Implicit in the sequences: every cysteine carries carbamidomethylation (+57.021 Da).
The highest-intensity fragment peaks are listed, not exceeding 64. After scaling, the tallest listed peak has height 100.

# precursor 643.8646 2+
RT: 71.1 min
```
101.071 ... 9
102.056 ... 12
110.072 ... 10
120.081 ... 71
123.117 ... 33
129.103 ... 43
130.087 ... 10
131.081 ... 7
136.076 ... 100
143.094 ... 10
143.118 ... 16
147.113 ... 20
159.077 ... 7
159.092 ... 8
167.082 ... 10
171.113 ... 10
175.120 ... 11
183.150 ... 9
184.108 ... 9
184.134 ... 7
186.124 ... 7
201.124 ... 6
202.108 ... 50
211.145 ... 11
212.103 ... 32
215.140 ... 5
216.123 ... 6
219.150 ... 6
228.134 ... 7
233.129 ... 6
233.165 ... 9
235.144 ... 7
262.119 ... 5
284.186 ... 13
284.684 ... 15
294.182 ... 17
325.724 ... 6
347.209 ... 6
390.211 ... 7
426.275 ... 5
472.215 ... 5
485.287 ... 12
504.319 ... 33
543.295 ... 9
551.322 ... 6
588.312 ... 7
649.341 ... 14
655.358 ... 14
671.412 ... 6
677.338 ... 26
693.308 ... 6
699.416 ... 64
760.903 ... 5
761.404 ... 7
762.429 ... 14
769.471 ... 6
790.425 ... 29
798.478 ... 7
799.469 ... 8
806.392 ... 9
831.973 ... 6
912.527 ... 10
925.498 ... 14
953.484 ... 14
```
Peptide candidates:
- LGGFNVPLVGTGR, probability 99%
Molecular formula: C58H95N17O16; Share of listed intensity explained: 23%; Backbone bonds with an ion: 7 of 12; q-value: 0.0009; Protein: C2 domain-containing protein (Esi_0145_0010, D8LF87); Protein's organism: Ectocarpus siliculosus; Observed mass: 1285.715 Da; Order taken from the database: L1-G2, P7-V9, G10-G12
Explained peaks:
  120.081 imm(F)
  143.118 a2
  171.113 b2
  175.120 y1
  228.134 b3
  262.119 int(GGF)
  390.211 y4
  472.215 b5-NH3
  588.312 b6
  699.416 y7
  798.478 y8
  912.527 y9
Likely also present: FRGTGSAIYVPNPTWGNHIPIFK, charge 4, m/z 643.84; its peaks: y1 147.113, y2 294.182, y4 504.319, b7 677.338, b8 790.425, b9 953.484

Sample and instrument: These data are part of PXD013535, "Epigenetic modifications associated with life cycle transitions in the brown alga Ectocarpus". The material is from Ectocarpus siliculosus. Sample conditions: strain: Ec32; material: histones from isolated nuclei; extract: acid-extracted histones, SDS-PAGE gel band, protease digest. Digestion of the proteins employed trypsin. The instrument was Q Exactive HF-X, and the fragmentation method was HCD.